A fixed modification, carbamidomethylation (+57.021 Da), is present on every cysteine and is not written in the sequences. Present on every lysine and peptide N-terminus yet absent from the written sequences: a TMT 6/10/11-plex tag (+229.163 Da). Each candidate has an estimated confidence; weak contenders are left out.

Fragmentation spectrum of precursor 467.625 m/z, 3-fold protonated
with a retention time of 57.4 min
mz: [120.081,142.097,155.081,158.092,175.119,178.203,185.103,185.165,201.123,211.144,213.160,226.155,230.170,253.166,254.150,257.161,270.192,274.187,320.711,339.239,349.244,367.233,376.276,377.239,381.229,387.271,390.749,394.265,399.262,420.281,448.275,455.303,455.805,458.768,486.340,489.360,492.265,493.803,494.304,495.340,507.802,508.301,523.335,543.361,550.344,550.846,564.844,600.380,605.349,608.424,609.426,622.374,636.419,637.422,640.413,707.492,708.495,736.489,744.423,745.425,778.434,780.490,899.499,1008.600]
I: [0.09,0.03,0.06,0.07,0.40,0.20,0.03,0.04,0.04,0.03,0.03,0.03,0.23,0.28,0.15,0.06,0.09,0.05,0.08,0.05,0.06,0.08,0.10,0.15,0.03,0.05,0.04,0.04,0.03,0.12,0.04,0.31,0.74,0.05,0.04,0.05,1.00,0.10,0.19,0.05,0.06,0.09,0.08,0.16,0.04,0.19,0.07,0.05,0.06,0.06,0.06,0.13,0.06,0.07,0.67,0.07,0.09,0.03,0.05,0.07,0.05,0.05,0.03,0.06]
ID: FDLRPGVIVR
Certainty: very high
Modifications: only the fixed ones
Elemental formula: C62[13C]4H110N17[15N]O15
Monoisotopic mass: 1399.8503 Da
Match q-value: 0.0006
Observed mass: 1399.853 Da
Specificity: one end was not made by the enzyme
Annotated peaks: 492.265 (b2) | 640.413 (y6) | 175.119 (y1) | 455.303 (y8^2) | 230.170 (intact tag) | 543.361 (y5) | 377.239 (b1) | 254.150 (internal PGV) | 120.081 (immonium F) | 270.192 (internal LR) | 367.233 (internal PGVI) | 320.711 (y6^2) | 158.092 (y1-17) | 257.161 (y2-17) | 155.081 (internal PG) | 349.244 (a1) | 507.802 (b7^2) | 605.349 (b3) | 744.423 (b4-17) | 387.271 (y3) | 274.187 (y2) | 486.340 (y4) | 185.165 (internal VI-28) | 381.229 (b4^2) | 213.160 (internal VI)

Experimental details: Sample source (organism): Mus musculus. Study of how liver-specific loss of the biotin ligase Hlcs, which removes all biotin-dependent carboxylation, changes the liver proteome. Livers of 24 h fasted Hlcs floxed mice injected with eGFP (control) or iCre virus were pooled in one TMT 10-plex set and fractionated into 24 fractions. Sample details: run type: fraction series; material: liver; genotype: Hlcs floxed; time: 24 h fasted; tmt mix: eGFP-injected control and iCre-injected Hlcs liver knockout; fraction: 10. The enzyme used for digestion was trypsin. Mass spectrometer Orbitrap Fusion Lumos, fragmentation HCD.